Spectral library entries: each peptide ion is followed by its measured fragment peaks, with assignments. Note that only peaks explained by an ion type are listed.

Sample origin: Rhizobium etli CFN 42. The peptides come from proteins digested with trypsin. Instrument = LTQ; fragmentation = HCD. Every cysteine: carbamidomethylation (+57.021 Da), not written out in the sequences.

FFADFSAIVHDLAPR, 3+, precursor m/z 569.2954
110.0718 [6.8] (immonium H)
120.0813 [100.0] (immonium F)
175.1195 [10.7] (y1)
235.1084 [5.6] (internal-FS)
267.1500 [71.4] (a2)
272.1739 [7.0] (y2)
295.1449 [21.9] (b2)
334.1409 [7.8] (internal-FAD)
354.6940 [7.3] (y6++)
404.2288 [5.2] (y7++)
421.1746 [5.8] (internal-ADFS)
456.2944 [16.4] (y4)
460.7710 [6.0] (y8++)
496.2899 [7.9] (y9++)
539.8055 [10.0] (y10++)
571.3218 [16.2] (y5)
613.3400 [15.2] (y11++)
670.8534 [12.4] (y12++)
682.3424 [6.7] (b12++)
706.3716 [36.3] (y13++)
708.3807 [40.6] (y6)
779.9066 [6.4] (y14++)
807.4494 [45.1] (y7)
920.5344 [24.0] (y8)
991.5707 [14.3] (y9)
1078.6031 [15.7] (y10)
Reliability: 0.99

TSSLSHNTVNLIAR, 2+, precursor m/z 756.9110
110.0717 [31.4] (immonium H)
175.1195 [71.8] (y1)
189.0874 [10.0] (b2)
246.1566 [13.6] (y2)
258.1092 [28.1] (b3-H2O)
276.1198 [11.5] (b3)
371.1939 [10.3] (b4-H2O)
519.2976 [48.6] (y9++)
562.8137 [35.9] (y10++)
586.3684 [19.8] (y5)
613.2936 [9.3] (b6)
619.3560 [15.3] (y11++)
662.8740 [24.8] (y12++)
706.3884 [14.0] (y13++)
727.3377 [9.9] (b7)
747.9047 [19.8] (prec-H2O++)
748.3951 [25.8] (prec-NH3++)
786.4850 [39.6] (y7)
900.5281 [100.0] (y8)
1037.5881 [58.2] (y9)
1124.6195 [87.7] (y10)
1154.5840 [11.0] (b11)
1324.7416 [9.6] (y12)
1338.6937 [9.3] (b13)
Reliability: 0.99

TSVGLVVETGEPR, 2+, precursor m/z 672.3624
159.1132 [5.8] (internal-SV-CO)
161.0926 [6.2] (a2)
171.0769 [6.4] (b2-H2O)
175.1194 [21.9] (y1)
187.1074 [5.2] (internal-SV)
189.0876 [14.0] (b2)
255.1455 [5.7] (y2-NH3)
270.1458 [16.5] (b3-H2O)
270.1817 [12.1] (internal-VGL)
272.1727 [31.9] (y2)
327.1671 [7.6] (b4-H2O)
345.1783 [12.5] (b4)
430.2682 [8.6] (a5)
440.2525 [11.3] (b5-H2O)
458.2627 [6.4] (b5)
539.3233 [6.0] (b6-H2O)
557.3295 [8.6] (b6)
559.2840 [21.8] (y5)
688.3275 [43.2] (y6)
787.3960 [99.9] (y7)
886.4664 [100.0] (y8)
999.5491 [22.0] (y9)
1056.5704 [71.3] (y10)
1155.6405 [13.8] (y11)
Reliability: 0.99

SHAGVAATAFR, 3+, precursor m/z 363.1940
110.0717 [17.5] (immonium H)
120.0813 [58.3] (immonium F)
145.0977 [19.5] (internal-AT-CO)
155.0821 [11.8] (internal-AT-H2O)
158.0929 [20.0] (y1-NH3)
173.0927 [11.6] (internal-AT)
175.1195 [100.0] (y1)
197.1038 [13.5] (a2)
209.1039 [8.9] (internal-HA)
225.0989 [92.9] (b2)
274.1537 [15.5] (y5-H2O++)
278.1256 [9.2] (b3-H2O)
296.1362 [38.5] (b3)
305.1617 [30.7] (y2-NH3)
309.6722 [8.0] (y6-H2O++)
322.1883 [70.2] (y2)
353.1578 [70.0] (b4)
365.1942 [10.2] (internal-HAGV)
376.1991 [8.8] (y3-NH3)
393.2255 [91.3] (y3)
424.2314 [41.7] (a5)
434.2148 [8.5] (b5-H2O)
452.2264 [70.5] (b5)
476.2627 [7.9] (y4-H2O)
494.2735 [96.3] (y4)
505.2547 [16.6] (b6-H2O)
523.2637 [54.4] (b6)
547.3002 [51.0] (y5-H2O)
565.3108 [38.3] (y5)
594.3004 [10.7] (b7)
618.3376 [46.1] (y6-H2O)
636.3480 [6.5] (y6)
Reliability: 0.99

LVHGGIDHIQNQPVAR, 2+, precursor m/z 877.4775
110.0717 [21.9] (immonium H)
175.1195 [14.8] (y1)
185.1652 [5.5] (a2)
195.0881 [8.4] (internal-HG)
246.1566 [5.5] (y2)
294.1568 [1.9] (internal-VHG)
332.2086 [7.9] (b3-H2O)
350.2195 [35.9] (b3)
365.1941 [4.4] (internal-HGGI)
407.2418 [6.7] (b4)
425.2516 [4.1] (y4-NH3)
442.2784 [22.8] (y4)
464.2629 [10.8] (b5)
531.7952 [2.5] (y9++)
549.3508 [5.5] (a6)
570.3368 [5.4] (y5)
577.3465 [10.4] (b6)
674.3611 [9.1] (y12++)
684.3795 [11.5] (y6)
692.3732 [15.0] (b7)
702.8712 [21.2] (y13++)
762.3976 [12.8] (y14-H2O++)
762.8937 [15.4] (y14-NH3++)
771.4017 [100.0] (y14++)
795.4128 [1.9] (y7-NH3)
801.4388 [5.8] (a8)
812.4387 [30.9] (y7)
820.9316 [9.3] (y15++)
829.4321 [9.2] (b8)
868.4731 [9.0] (prec-H2O++)
868.9710 [15.4] (prec-NH3++)
914.5225 [4.7] (a9)
925.5259 [16.9] (y8)
942.5167 [6.9] (b9)
1062.5812 [59.8] (y9)
1070.5778 [5.3] (b10)
1160.5901 [2.0] (y10-NH3)
1177.6086 [40.6] (y10)
1184.6204 [4.0] (b11)
1290.6941 [8.1] (y11)
1312.6794 [10.5] (b12)
1347.7178 [20.3] (y12)
1387.7089 [2.3] (y13-NH3)
1404.7373 [62.8] (y13)
1541.7965 [10.7] (y14)
1579.8365 [2.2] (b15)
Reliability: 0.99

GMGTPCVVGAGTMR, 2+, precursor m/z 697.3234
131.0819 [5.1] (internal-GT-CO)
159.0769 [6.4] (internal-GT)
161.0749 [9.5] (a2)
175.1193 [11.2] (y1)
189.0696 [9.9] (b2)
230.0968 [3.0] (internal-PC-CO)
246.0910 [7.2] (b3)
258.0914 [11.9] (internal-PC)
319.1437 [3.3] (a4)
329.1284 [3.9] (b4-H2O)
347.1393 [10.5] (b4)
357.1572 [10.5] (internal-PCV)
456.2276 [4.6] (internal-PCVV)
464.2300 [4.8] (y4)
524.2581 [32.9] (y10++)
535.2657 [3.0] (y5)
592.2878 [29.1] (y6)
594.2878 [5.7] (y12-H2O++)
688.3163 [3.5] (prec-H2O++)
691.3568 [30.7] (y7)
790.4250 [20.6] (y8)
950.4557 [16.0] (y9)
1047.5088 [100.0] (y10)
1205.5811 [6.8] (y12)
Reliability: 0.99